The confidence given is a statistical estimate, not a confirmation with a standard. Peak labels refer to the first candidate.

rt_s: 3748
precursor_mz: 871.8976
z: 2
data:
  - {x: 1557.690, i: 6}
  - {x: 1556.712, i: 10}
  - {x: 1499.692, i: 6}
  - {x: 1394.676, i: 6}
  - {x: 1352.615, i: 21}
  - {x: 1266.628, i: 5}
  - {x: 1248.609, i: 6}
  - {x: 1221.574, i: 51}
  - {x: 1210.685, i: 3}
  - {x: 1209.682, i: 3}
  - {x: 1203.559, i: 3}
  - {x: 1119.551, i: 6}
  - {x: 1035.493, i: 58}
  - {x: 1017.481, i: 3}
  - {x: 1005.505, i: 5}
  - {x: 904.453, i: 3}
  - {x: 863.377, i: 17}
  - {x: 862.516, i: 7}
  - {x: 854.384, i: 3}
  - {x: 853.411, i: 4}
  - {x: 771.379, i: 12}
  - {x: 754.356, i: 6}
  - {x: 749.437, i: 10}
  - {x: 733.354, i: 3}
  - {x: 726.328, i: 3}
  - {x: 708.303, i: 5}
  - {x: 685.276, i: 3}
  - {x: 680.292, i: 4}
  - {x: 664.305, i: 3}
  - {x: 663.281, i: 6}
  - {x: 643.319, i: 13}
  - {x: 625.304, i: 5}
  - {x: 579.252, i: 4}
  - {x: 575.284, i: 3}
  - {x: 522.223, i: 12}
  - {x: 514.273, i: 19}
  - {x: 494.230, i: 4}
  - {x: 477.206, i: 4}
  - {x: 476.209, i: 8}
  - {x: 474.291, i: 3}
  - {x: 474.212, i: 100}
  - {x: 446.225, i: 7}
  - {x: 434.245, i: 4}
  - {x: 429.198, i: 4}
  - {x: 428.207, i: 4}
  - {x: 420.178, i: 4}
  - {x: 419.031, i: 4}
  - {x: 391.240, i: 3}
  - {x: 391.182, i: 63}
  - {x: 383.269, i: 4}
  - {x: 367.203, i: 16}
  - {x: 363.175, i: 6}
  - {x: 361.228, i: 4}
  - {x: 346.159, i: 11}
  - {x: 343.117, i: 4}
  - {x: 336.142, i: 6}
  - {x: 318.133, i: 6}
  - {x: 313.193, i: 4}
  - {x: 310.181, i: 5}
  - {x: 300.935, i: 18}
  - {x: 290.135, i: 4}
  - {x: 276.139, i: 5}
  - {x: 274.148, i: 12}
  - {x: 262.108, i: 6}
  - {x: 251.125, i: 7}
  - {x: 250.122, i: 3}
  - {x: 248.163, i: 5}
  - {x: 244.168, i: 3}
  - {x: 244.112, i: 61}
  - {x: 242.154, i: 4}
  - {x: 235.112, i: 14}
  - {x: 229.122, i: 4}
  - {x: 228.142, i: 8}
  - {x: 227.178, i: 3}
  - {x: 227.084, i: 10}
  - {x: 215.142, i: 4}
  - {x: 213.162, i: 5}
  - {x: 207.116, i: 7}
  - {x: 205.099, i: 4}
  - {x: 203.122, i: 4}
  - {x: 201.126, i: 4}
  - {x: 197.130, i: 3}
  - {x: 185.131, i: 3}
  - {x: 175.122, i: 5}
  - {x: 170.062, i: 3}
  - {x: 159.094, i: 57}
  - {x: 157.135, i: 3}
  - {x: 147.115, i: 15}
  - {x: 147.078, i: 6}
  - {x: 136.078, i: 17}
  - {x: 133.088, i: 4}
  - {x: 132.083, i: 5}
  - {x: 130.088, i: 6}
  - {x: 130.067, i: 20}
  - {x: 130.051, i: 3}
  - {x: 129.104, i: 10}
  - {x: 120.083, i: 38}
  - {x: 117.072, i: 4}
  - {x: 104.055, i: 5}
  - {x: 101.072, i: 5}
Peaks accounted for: 147.12 (y1) | 310.18 (y2) | 367.20 (y3) | 514.27 (y4) | 643.32 (y5) | 771.38 (y6) | 1035.49 (y8) | 1221.57 (y9) | 1352.62 (y10) | 1499.69 (y11) | 1556.71 (y12) | 244.11 (b2) | 391.18 (b3) | 522.22 (b4) | 708.30 (b5) | 129.10 (y1-18) | 130.09 (y1-17) | 625.30 (y5-18) | 754.36 (y6-17) | 428.21 (y7-17^2+) | 1017.48 (y8-18) | 1203.56 (y9-18) | 494.23 (a4) | 205.10 (int GF) | 290.14 (int MW-28) | 318.13 (int MW) | 336.14 (int GFM) | 101.07 (immonium Q) | 104.06 (immonium M) | 120.08 (immonium F) | 136.08 (immonium Y) | 159.09 (immonium W)
Possible identities:
1. WGFMWYTQEFGYK (99%)
Chemical formula: C87H107N17O20S
Share of listed intensity explained: 54%
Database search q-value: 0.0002
Precursor neutral mass: 1741.781 Da
Order not shown by the fragments: Y6-T7

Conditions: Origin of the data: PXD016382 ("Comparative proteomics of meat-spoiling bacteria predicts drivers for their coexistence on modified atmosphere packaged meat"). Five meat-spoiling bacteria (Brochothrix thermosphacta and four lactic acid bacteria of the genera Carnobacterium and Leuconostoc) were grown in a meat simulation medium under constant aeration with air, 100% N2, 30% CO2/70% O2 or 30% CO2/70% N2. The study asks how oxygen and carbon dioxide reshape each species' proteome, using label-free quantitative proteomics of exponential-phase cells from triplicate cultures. Conditions of this sample: material: bacterial cells; medium: meat simulation medium; time: exponential growth phase. Enzyme used for proteolysis: trypsin. The fragmentation method was HCD, and the measurements were made on Q Exactive HF-X.